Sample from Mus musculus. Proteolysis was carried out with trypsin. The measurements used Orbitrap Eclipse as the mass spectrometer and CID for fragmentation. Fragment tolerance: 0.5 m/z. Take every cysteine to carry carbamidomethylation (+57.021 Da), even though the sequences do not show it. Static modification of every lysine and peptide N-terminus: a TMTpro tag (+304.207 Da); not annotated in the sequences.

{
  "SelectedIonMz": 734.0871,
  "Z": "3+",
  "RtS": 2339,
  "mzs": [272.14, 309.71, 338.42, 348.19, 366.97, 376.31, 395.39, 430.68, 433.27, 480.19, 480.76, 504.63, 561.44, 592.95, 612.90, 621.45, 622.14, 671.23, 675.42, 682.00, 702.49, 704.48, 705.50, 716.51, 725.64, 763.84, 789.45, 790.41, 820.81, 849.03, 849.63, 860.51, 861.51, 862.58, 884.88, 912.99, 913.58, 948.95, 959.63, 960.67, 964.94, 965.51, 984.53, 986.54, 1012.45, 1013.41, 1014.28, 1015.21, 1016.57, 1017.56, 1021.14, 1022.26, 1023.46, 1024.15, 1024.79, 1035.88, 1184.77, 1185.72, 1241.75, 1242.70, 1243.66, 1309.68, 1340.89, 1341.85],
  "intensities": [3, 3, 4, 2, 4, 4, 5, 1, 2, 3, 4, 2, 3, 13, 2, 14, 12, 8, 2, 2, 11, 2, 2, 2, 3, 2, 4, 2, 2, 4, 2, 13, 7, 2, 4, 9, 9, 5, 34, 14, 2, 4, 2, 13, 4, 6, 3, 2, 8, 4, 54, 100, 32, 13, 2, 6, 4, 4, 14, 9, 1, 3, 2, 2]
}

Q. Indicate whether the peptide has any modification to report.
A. No.

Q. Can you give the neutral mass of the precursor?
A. First m/z − 1.00728, then × 3: 2199.239 Da.

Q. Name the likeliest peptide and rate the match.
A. AGAGGGGGAVGPQPSAKPR (near certain, 99%)

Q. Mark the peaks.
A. 272.14 (y2), 704.48 (y3), 959.63 (y6), 1184.77 (y8), 592.95 (y8++), 1340.89 (y10), 671.23 (y10++), 849.03 (y16++), 912.99 (y18++), 376.31 (b1), 433.27 (b2), 561.44 (b4), 675.42 (b6), 789.45 (b8), 860.51 (b9), 1016.57 (b11), 621.45 (y9++ or b13++), 1241.75 (y9 or b13), 790.41 (b8 isotope), 861.51 (b9 isotope), 960.67 (y6 isotope), 1017.56 (b11 isotope), 1185.72 (y8 isotope), 1341.85 (y10 isotope)

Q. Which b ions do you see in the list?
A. b1, b2, b4, b6, b8, b9 and b11.